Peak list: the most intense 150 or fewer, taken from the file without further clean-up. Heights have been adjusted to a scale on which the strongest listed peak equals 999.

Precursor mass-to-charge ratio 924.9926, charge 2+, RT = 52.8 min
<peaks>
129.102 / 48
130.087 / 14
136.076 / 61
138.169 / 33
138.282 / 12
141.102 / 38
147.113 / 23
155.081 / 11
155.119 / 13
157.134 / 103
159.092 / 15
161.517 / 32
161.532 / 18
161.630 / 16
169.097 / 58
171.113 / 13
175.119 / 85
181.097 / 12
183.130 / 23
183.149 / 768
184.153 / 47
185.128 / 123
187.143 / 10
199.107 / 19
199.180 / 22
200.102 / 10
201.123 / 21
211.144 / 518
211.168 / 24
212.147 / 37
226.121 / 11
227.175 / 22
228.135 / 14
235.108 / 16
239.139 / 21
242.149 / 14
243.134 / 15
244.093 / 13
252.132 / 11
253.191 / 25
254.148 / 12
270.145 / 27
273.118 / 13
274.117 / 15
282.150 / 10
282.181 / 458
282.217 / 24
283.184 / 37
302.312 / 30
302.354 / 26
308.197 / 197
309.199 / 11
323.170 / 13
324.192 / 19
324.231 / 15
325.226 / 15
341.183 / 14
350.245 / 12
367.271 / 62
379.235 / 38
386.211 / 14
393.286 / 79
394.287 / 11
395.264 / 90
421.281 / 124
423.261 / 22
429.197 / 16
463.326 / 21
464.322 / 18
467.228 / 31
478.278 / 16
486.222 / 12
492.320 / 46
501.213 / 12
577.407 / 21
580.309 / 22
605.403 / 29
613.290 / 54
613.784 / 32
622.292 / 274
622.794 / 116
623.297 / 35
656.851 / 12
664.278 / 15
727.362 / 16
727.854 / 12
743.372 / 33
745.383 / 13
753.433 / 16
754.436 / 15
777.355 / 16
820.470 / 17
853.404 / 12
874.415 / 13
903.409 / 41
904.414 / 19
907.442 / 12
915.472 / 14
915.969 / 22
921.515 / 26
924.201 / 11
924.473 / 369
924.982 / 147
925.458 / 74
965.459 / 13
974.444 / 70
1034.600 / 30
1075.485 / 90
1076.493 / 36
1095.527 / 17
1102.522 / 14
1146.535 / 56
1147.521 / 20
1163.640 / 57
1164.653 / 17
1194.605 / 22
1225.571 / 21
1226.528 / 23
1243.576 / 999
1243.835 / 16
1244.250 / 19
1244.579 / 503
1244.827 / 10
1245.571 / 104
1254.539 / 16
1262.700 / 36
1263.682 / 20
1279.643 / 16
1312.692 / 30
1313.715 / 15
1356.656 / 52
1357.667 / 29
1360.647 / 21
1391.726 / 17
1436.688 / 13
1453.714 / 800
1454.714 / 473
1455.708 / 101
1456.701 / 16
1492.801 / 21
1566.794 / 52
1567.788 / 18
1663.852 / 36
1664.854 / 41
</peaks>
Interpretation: ALPLPIPATAC(cam)YLYER via the M+1 peak 0.90
Modified residues: carbamidomethylation on C11; Molecular formula: C86H134N20O23S; Backbone bonds with an ion: 13 of 15
What each peak is: 136.076 immonium Y, 141.102 int PA-CO, 157.134 a2, 169.097 int PA, 175.119 y1, 183.149 int LP-CO, 184.153 int LP-CO iso1, 185.128 b2, 211.144 int LP, 212.147 int LP iso1, 252.132 int PAT-H2O, 270.145 int PAT, 282.181 b3, 283.184 b3 iso1, 308.197 int PLP, 309.199 int PLP iso1, 324.231 int LPL, 341.183 int PATA, 367.271 a4, 379.235 int PIPA, 395.264 b4, 421.281 int LPLP, 464.322 a5, 467.228 y3, 492.320 b5, 501.213 int PATAC(cam), 577.407 a6, 580.309 y4, 605.403 b6, 613.290 y10-H2O++, 613.784 y10-NH3++, 622.292 y10++, 622.794 y10++ iso1, 623.297 y10++ iso2, 664.278 int PATAC(cam)Y, 727.362 y12++, 743.372 y5, 903.409 y6, 904.414 y6 iso1, 915.969 precursor-NH3++, 974.444 y7, 1075.485 y8, 1076.493 y8 iso1, 1146.535 y9, 1225.571 y10-H2O, 1243.576 y10, 1244.579 y10 iso1, 1356.656 y11, 1357.667 y11 iso1, 1436.688 y12-NH3, 1453.714 y12, 1454.714 y12 iso1, 1455.708 y12 iso2, 1456.701 y12 iso3, 1566.794 y13, 1567.788 y13 iso1, 1663.852 y14, 1664.854 y14 iso1

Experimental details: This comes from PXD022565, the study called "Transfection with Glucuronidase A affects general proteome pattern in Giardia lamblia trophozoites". Taxonomy: Giardia duodenalis assemblage B. Recorded for this sample: strain: WBC6; material: trophozoites; genotype: wild type (untransfected); medium: modified TYI-S-33. The protease here was trypsin. Run on Q Exactive HF, fragmented with HCD.